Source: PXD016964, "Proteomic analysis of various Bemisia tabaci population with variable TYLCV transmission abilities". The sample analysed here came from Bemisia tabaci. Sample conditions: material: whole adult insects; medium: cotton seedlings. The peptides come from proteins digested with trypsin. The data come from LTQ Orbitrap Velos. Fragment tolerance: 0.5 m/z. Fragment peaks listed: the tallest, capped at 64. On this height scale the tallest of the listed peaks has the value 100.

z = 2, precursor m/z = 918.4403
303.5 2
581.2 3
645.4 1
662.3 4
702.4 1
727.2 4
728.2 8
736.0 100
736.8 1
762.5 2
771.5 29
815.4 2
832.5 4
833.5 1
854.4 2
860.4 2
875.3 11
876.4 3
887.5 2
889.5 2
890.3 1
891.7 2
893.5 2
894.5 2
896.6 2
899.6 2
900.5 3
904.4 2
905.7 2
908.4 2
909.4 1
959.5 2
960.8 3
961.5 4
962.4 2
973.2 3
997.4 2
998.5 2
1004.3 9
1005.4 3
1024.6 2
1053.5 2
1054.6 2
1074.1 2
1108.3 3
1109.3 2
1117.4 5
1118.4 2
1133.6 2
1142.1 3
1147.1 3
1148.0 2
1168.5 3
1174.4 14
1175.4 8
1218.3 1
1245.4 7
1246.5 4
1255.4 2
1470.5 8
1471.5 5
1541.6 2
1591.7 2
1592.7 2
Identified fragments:
y5+ 581.2
y6+ 728.2
y7+ 875.3
y8+ 1004.3
y9+ 1117.4
y10+ 1174.4
y11+ 1245.4
y13+ 1470.5
y13++ 736.0
y14++ 771.5
b6+ 662.3
b8+ 832.5
b9+ 961.5
b10+ 1108.3
b11+ 1255.4
b8+ 13C 833.5
y7+ 13C 876.4
b9+ 13C 962.4
y8+ 13C 1005.4
b10+ 13C 1109.3
y9+ 13C 1118.4
y10+ 13C 1175.4
y11+ 13C 1246.5
y13+ 13C 1471.5
Candidate sequences:
  FFAPQAGLEFFYDGAR: very high, 99%
Modified residues: none | Chemical formula: C89H118N20O23 | Bond coverage: 9 of 15 | Neutral mass: 1834.866 Da | Residues whose order the peaks leave open: P4-Q5, Y12-R16